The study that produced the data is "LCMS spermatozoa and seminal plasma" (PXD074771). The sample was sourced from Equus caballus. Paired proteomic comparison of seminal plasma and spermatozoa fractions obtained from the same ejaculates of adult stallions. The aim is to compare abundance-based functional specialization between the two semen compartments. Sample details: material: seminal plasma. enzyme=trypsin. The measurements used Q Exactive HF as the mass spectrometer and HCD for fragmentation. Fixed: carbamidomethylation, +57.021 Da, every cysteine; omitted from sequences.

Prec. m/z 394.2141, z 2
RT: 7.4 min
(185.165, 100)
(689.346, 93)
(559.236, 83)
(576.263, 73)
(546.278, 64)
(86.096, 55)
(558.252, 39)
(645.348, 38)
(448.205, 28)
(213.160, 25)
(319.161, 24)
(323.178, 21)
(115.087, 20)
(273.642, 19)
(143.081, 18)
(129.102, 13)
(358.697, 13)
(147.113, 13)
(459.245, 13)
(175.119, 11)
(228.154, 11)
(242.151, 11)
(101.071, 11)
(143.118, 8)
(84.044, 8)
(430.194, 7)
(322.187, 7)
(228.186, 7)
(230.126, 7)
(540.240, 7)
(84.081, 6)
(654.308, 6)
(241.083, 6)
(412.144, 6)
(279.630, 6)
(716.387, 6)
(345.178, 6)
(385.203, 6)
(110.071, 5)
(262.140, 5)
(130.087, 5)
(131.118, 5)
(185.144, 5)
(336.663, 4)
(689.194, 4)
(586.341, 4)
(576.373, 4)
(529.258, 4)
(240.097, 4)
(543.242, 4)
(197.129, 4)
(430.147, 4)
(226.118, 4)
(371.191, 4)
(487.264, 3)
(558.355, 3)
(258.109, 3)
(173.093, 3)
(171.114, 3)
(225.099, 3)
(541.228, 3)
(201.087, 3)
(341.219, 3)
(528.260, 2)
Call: AAVSHFR
Estimated confidence: 99%
Modified residues: none; Theoretical neutral mass: 786.4137 Da; Share of listed intensity explained: 25%; Backbone bonds with an ion: 6 of 6; Organism: Equus caballus; Measured neutral mass: 786.414 Da; Residues the ladder does not order: none
Peak labels:
175.119: y1
322.187: y2
459.245: y3
546.278: y4
273.642: y4^2+
645.348: y5
323.178: y5^2+
716.387: y6
358.697: y6^2+
143.081: b2
242.151: b3
115.087: a2
110.071: H immonium
Probably mixed in: VLQEGDK [z=2] - y1 147.113, b2 213.160, y2 262.140, y3 319.161, b3 341.219, y4 448.205, y5 576.263, y6 689.346